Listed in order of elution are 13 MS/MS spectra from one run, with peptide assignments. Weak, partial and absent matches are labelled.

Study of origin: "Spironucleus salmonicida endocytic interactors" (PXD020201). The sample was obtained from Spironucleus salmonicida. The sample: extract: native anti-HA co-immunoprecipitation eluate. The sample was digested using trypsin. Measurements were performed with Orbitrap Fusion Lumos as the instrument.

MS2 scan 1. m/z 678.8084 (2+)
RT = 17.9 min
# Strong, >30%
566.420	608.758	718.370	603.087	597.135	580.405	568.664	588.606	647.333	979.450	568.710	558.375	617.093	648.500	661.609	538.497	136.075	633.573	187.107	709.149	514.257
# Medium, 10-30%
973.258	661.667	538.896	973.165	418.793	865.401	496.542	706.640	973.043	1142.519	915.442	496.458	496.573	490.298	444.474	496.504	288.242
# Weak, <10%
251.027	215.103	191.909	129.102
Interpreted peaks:
129.102,y1-H2O+
136.075,immonium Y
187.107,a2+
215.103,b2+
647.333,y6+
718.370,y7+
865.401,y8+
979.450,y9+
1142.519,y10+
Interpretation: DVYNM(+15.99)AANDTVK
Certainty: 90%
Alternative assignments: n/a
Calculated monoisotopic mass: 1355.6027 Da; Bonds covered: 5 of 11; From protein: Kinesin-like protein (SS50377_10194, V6M085); Neutral mass: 1355.602 Da; Order not fixed by the main ion series: D1-V2, A7-K12

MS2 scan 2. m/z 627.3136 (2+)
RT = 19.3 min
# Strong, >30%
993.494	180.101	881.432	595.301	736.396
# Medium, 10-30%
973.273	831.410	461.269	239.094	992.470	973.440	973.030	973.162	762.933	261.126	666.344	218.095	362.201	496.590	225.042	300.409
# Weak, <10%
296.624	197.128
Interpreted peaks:
197.128,b2-CH4SO+
261.126,b2+
362.201,y3+
461.269,y4+
736.396,y6+
993.494,y8+
Interpretation: LM(+15.99)EQFQVQSK
Certainty: 90%
Alternative assignments: n/a
Calculated monoisotopic mass: 1252.6122 Da; Bonds covered: 4 of 9; From protein: Uncharacterized protein (SS50377_17546, V6LE53); Neutral mass: 1252.613 Da; Order not fixed by the main ion series: L1-M2, E3-Q4, F5-Q6, Q8-K10

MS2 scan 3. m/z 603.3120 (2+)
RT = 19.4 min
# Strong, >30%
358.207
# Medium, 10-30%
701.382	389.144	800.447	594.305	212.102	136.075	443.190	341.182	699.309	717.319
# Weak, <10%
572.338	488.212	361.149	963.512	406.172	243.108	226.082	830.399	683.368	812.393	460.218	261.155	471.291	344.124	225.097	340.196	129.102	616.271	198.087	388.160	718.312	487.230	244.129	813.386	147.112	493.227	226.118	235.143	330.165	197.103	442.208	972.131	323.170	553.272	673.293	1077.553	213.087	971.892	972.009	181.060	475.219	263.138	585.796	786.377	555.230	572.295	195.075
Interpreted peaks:
129.102,y1-H2O+
136.075,immonium Y
147.112,y1+
212.102,internal-PN
225.097,b2-H2O+
226.082,b2-NH3+
235.143,internal-YV-CO
243.108,b2+
244.129,y2-NH3+
261.155,y2+
263.138,internal-YV
330.165,internal-VET
340.196,y3-H2O+
341.182,y3-NH3+
358.207,y3+
388.160,b3-H2O+
389.144,b3-NH3+
406.172,b3+
471.291,y4+
487.230,b4-H2O+
488.212,b4-NH3+
493.227,internal-YVET
572.338,y5+
594.305,prec-H2O++
616.271,b5-H2O+
683.368,y6-H2O+
701.382,y6+
717.319,b6-H2O+
800.447,y7+
830.399,b7-H2O+
963.512,y8+
1077.553,y9+
Interpretation: QNYVETIPNK
Certainty: 99%
Alternative assignments: n/a
Calculated monoisotopic mass: 1204.6088 Da; Bonds covered: 9 of 9; From protein: Pyruvate-flavodoxin oxidoreductase 4 (SS50377_12070, K7R8N0); Neutral mass: 1204.609 Da; Order not fixed by the main ion series: none

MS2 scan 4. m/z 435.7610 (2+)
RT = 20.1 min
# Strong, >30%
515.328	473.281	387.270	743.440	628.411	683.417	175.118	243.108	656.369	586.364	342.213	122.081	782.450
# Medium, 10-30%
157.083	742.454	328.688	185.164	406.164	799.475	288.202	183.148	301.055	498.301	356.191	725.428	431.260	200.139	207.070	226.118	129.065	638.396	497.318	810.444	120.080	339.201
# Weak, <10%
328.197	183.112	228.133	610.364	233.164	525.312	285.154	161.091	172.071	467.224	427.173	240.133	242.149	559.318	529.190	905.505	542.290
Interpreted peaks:
129.065,b2+
172.071,internal-GN
175.118,y1+
200.139,internal-NL-CO
228.133,internal-NL
242.149,internal-LQ
243.108,b3+
285.154,internal-GNL
288.202,y2+
328.197,a4+
356.191,b4+
387.270,y3+
467.224,b5-NH3+
497.318,y4-H2O+
498.301,y4-NH3+
515.328,y4+
628.411,y5+
725.428,y6-NH3+
742.454,y6+
782.450,y7-NH3+
799.475,y7+
Interpretation: AGNLQVIR
Certainty: 99%
Alternative assignments: n/a
Calculated monoisotopic mass: 869.5083 Da; Bonds covered: 7 of 7; Neutral mass: 869.507 Da; Order not fixed by the main ion series: none

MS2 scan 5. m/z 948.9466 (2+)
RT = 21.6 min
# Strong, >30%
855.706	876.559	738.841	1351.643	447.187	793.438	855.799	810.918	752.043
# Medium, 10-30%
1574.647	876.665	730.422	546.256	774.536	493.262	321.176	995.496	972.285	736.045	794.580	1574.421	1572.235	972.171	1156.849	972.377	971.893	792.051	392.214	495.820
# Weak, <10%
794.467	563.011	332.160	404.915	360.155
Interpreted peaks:
321.176,y3+
332.160,b3+
360.155,internal-PFD
392.214,y4+
447.187,b4+
493.262,y5+
546.256,b5+
995.496,y10+
1351.643,y14+
Interpretation: SPFDVGGNQTTNSVTASSK
Certainty: 90%
Alternative assignments: n/a
Calculated monoisotopic mass: 1895.8861 Da; Bonds covered: 7 of 18; From protein: Uncharacterized protein (SS50377_15577, V6LIY6); Neutral mass: 1895.879 Da; Order not fixed by the main ion series: S1-F3, G6-Q9, T10-V14, S17-K19

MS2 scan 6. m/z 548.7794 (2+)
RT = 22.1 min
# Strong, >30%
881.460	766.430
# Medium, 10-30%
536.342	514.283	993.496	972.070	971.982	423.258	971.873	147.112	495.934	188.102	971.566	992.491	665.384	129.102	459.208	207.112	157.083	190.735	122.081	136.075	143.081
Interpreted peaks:
129.102,y1-H2O+
136.075,immonium Y
147.112,y1+
188.102,a2+
423.258,y3+
459.208,internal-DTEL
536.342,y4+
665.384,y5+
766.430,y6+
881.460,y7+
Interpretation: NTDTELYLK
Certainty: 99%
Alternative assignments: n/a
Calculated monoisotopic mass: 1095.5448 Da; Bonds covered: 6 of 8; Neutral mass: 1095.544 Da; Order not fixed by the main ion series: N1-T2, Y7-L8

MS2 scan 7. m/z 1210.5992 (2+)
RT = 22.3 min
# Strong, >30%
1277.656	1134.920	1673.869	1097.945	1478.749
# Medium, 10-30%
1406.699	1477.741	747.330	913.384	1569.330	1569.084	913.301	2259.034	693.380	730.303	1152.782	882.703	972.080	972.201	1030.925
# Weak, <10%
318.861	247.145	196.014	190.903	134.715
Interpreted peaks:
247.145,b2+
693.380,y7+
730.303,b6-NH3+
747.330,b6+
1277.656,y13+
1406.699,y14+
1477.741,y15+
1478.749,y15+ 13C
1673.869,y17+
Interpretation: FVEENQPVAEPTDATVATTTTAK
Certainty: 90%
Alternative assignments: n/a
Calculated monoisotopic mass: 2419.1755 Da; Bonds covered: 6 of 22; From protein: DNA topoisomerase 2 (SS50377_13891, V6LMQ8); Neutral mass: 2419.184 Da; Order not fixed by the main ion series: F1-V2, E3-Q6, P7-V8, P11-V16, A17-K23

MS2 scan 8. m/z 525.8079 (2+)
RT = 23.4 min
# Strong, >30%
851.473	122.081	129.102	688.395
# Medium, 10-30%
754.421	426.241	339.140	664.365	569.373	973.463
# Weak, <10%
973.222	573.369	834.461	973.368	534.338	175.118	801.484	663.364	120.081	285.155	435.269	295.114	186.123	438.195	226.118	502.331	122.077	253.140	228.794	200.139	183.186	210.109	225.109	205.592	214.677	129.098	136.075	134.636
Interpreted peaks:
120.081,immonium F
136.075,immonium Y
175.118,y1+
200.139,b2+
426.241,y7++
435.269,y3+
534.338,y4+
754.421,y6+
851.473,y7+
Interpretation: AKPGYVIFR
Certainty: 99%
Alternative assignments: n/a
Calculated monoisotopic mass: 1049.6022 Da; Bonds covered: 5 of 8; From protein: Ribosomal protein L15 (SS50377_12440, V6M2H6); Neutral mass: 1049.601 Da; Order not fixed by the main ion series: A1-K2, G4-Y5, I7-F8

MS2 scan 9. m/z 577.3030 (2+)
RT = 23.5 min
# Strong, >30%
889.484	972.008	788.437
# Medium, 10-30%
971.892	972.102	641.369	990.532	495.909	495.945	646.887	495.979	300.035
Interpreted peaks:
641.369,y5+
788.437,y6+
889.484,y7+
990.532,y8+
Interpretation: YTTFQIQPR
Certainty: 99%
Alternative assignments: n/a
Calculated monoisotopic mass: 1152.5928 Da; Bonds covered: 4 of 8; From protein: EF-hand domain-containing protein (SS50377_13996, V6LN10); Neutral mass: 1152.591 Da; Order not fixed by the main ion series: Q5-R9

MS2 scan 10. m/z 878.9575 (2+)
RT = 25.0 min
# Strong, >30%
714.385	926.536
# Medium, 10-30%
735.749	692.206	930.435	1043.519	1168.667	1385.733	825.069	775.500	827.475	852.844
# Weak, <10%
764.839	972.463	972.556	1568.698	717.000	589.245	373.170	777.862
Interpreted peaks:
373.170,b3+
589.245,b5+
714.385,y6+
827.475,y7+
926.536,y8+
930.435,b8+
1043.519,b9+
1168.667,y10+
Interpretation: DKESEEIVIPINNTR
Certainty: 90%
Alternative assignments: n/a
Calculated monoisotopic mass: 1755.9003 Da; Bonds covered: 5 of 14; From protein: WD40 and SMC domain-containing protein (SS50377_12942, V6LQX5); Neutral mass: 1755.900 Da; Order not fixed by the main ion series: D1-E3, S4-E5, E6-I7, P10-R15

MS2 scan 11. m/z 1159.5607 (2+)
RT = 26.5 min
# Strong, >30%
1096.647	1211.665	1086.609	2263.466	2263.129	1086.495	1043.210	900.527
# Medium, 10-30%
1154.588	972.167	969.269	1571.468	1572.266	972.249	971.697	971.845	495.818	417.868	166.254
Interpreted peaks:
900.527,y8+
1096.647,y10+
1211.665,y11+
Interpretation: ATDSENTSDSVDPVALTAQQIR
Certainty: 60%
Alternative assignments: n/a
Neutral mass: 2317.107 Da

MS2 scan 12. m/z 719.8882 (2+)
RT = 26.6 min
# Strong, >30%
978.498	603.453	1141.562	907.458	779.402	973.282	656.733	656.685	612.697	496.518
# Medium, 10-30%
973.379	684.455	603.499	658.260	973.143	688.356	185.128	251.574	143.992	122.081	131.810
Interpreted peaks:
185.128,b2+
779.402,y7+
907.458,y8+
978.498,y9+
1141.562,y10+
Interpretation: ALLYAQYASVSPR
Certainty: 90%
Alternative assignments: n/a
Calculated monoisotopic mass: 1437.7616 Da; Bonds covered: 5 of 12; Neutral mass: 1437.762 Da; Order not fixed by the main ion series: A1-L2, Y7-R13

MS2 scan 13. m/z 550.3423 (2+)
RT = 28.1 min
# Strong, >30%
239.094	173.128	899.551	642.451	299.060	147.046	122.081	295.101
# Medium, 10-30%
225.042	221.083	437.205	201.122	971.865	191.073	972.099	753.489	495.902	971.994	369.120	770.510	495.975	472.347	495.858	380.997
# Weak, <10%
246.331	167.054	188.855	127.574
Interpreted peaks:
173.128,a2+
201.122,b2+
472.347,y4+
642.451,y6+
753.489,y7-NH3+
770.510,y7+
899.551,y8+
Interpretation: SIEQAVLVIK
Certainty: 90%
Alternative assignments: n/a
Calculated monoisotopic mass: 1098.6649 Da; Bonds covered: 4 of 9; From protein: Tetratricopeptide repeat protein 21A/21B C-terminal ARM domain-containing protein (SS50377_16177, V6LH63); Neutral mass: 1098.670 Da; Order not fixed by the main ion series: S1-I2, A5-V6, L7-K10